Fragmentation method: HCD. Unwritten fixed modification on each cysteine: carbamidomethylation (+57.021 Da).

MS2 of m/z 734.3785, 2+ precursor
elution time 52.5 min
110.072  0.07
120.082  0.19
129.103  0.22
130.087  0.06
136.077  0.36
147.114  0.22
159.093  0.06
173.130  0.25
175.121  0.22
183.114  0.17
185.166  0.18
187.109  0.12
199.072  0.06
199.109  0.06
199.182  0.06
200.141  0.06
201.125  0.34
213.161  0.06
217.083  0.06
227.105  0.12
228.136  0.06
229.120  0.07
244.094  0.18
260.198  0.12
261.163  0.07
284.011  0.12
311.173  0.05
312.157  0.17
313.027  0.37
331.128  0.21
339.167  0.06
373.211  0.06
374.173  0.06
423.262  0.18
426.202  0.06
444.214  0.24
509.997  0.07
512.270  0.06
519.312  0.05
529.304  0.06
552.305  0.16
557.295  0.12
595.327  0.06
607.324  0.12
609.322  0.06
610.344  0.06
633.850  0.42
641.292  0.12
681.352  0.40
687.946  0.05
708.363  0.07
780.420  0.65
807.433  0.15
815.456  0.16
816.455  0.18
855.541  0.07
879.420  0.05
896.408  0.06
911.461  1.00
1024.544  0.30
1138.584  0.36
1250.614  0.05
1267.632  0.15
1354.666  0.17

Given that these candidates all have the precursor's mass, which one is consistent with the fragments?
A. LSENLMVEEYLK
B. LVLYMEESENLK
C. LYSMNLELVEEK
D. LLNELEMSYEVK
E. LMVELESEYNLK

The answer is LSENLMVEEYLK, option A. Matches among the b and y ions: 14 for A, 4 for B, 2 for C, 2 for D and 3 for E.

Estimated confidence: secure
Fragment ions: 147.114 [y1] | 260.198 [y2] | 423.262 [y3] | 552.305 [y4] | 681.352 [y5] | 780.420 [y6] | 911.461 [y7] | 1024.544 [y8] | 1138.584 [y9] | 1267.632 [y10] | 1354.666 [y11] | 201.125 [b2] | 444.214 [b4] | 557.295 [b5] | 129.103 [y1-H2O] | 130.087 [y1-NH3] | 1250.614 [y10-NH3] | 183.114 [b2-H2O] | 312.157 [b3-H2O] | 426.202 [b4-H2O] | 173.130 [a2] | 529.304 [a5] | 199.072 [int(SE-H2O)] | 200.141 [int(NL-CO)] | 217.083 [int(SE)] | 228.136 [int(NL)] | 229.120 [int(VE)] | 244.094 [int(EN)] | 331.128 [int(SEN)] | 136.077 [imm. Y]